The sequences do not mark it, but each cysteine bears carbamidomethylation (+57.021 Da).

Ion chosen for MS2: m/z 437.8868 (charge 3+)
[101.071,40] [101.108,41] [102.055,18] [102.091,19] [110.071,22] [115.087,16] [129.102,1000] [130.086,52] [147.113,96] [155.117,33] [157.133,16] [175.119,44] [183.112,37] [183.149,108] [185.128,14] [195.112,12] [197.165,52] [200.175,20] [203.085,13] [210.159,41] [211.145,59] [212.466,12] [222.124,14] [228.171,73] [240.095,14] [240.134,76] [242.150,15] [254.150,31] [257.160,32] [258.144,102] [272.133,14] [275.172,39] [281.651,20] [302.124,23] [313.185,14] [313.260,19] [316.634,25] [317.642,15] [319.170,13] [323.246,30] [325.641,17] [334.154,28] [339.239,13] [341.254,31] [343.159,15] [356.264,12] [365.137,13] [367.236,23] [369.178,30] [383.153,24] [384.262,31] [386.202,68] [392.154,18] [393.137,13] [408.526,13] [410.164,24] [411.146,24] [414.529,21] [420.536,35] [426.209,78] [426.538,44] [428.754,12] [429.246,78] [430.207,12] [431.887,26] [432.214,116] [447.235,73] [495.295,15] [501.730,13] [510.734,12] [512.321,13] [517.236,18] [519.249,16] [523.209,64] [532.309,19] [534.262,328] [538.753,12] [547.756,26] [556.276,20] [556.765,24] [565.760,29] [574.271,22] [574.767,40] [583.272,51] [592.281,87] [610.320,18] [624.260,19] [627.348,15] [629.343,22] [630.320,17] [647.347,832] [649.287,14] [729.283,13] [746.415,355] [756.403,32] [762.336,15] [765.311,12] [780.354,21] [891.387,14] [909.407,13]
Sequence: KAALQDEKEQK + an aluminium ion in place of three protons (+23.958 Da) (site open), fairly confident
Neutral mass: 1310.639 Da
Ion assignments: y1 (147.11), y2 (275.17), y4 (532.31), y5(2+) (343.16), y9(2+) (556.77), y10(2+) (592.28), b4 (384.26), b5 (512.32), b6 (627.35), b7 (780.35), b9(2+) (519.25), b10(2+) (583.27), y1-H2O (129.10), y1-NH3 (130.09), y2-H2O (257.16), y2-NH3 (258.14), y3-H2O (386.20), y5-H2O(2+) (334.15), y6-NH3(2+) (392.15), y9-H2O(2+) (547.76), b2-NH3 (183.11), b3-NH3 (254.15), b4-NH3 (367.24), b5-NH3 (495.30), b6-NH3 (610.32), b7-H2O (762.34), b9-NH3(2+) (510.73), b10-H2O(2+) (574.27), b10-NH3(2+) (574.77), a1 (101.11), a4 (356.26), parent-H2O(3+) (431.89), parent-NH3(3+) (432.21), internal ALQ (313.19), internal E[+23.9581]KE-H2O (393.14), internal E[+23.9581]KE (411.15), immonium Q (101.07), immonium E (102.06)

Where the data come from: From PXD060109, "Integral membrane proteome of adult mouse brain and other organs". The sample was prepared from Mus musculus. Sample details: genotype: wild type; material: kidney; extract: integral membrane fraction (carbonate-extracted); time: adult. The peptides come from proteins digested with trypsin.